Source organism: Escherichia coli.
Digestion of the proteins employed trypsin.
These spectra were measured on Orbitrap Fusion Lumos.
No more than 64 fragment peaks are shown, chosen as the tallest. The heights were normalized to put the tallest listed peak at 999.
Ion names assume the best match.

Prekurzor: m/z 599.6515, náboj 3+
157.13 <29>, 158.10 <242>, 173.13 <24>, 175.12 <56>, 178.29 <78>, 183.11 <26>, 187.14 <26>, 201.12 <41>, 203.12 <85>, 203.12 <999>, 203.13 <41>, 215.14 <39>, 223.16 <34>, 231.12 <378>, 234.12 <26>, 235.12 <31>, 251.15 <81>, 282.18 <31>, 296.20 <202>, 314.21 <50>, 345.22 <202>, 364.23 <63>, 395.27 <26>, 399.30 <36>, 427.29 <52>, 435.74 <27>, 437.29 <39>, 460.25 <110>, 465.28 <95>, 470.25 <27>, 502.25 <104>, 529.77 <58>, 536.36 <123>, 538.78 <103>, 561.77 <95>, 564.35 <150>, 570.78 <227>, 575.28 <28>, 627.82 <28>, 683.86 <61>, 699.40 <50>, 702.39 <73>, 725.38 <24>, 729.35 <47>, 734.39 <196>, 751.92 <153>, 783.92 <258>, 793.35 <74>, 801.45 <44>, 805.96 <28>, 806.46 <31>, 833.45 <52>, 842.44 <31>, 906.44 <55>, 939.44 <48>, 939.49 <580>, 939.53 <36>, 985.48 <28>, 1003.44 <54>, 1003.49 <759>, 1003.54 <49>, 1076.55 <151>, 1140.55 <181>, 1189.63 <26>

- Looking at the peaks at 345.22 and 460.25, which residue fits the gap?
  The peaks are 115.03 apart, matching aspartate (D) with residue mass 115.03.

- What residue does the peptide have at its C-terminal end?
  Arginine, symbol R.

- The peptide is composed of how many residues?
  Peptide length = 16 residues.

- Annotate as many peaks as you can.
  y1 +R 175.12, y3 +GL 345.22, y4 +D 460.25, y5 +D 575.28, y7 +AM[+15.9949] 793.35, y8 +I 906.44, y9 +P 1003.49, y9 2+ 502.25, y10 +H 1140.55, y10 2+ 570.78, y12 2+ +LI 683.86, y13 2+ +T 734.39, y14 2+ +V 783.92, y15 2+ +V 833.45, b2 +MV 231.12, y7-CH4SO 729.35, y8-CH4SO 842.44, y9-CH4SO 939.49, y9-H2O 985.48, y9-CH4SO 2+ 470.25, y10-CH4SO 1076.55, y10-CH4SO 2+ 538.78, y10-H2O 2+ 561.77, y11-CH4SO 1189.63, y13-CH4SO 2+ 702.39, y13-H2O 2+ 725.38, y14-CH4SO 2+ 751.92, y15-CH4SO 2+ 801.45, a2 203.12, int(VT-CO) 173.13, int(VT-H2O) 183.11, int(TL-CO) 187.14, int(VT) 201.12, int(TL) 215.14, int(IH-CO) 223.16, int(HP) 235.12, int(IH) 251.15, int(PIA) 282.18, int(VTL-H2O) 296.20, int(VTL) 314.21, int(LIH) 364.23, int(VTLI) 427.29, int(TLIH) 465.28

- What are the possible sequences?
  MVVTLIHPIAM[+15.9949]DDGLR - high, 99%

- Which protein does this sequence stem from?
  Elongation factor Tu (tufA, P0A6N3), residues 359 to 374.

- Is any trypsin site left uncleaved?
  There are none.

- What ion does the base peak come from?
  You are looking at a2 at m/z 203.12, which corresponds to the first 2 residues (MV), charge 1+, minus CO.

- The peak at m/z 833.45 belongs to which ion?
  You are looking at y15 2+ at m/z 833.45, which corresponds to the last 15 residues (VVTLIHPIAMDDGLR), charge 2+.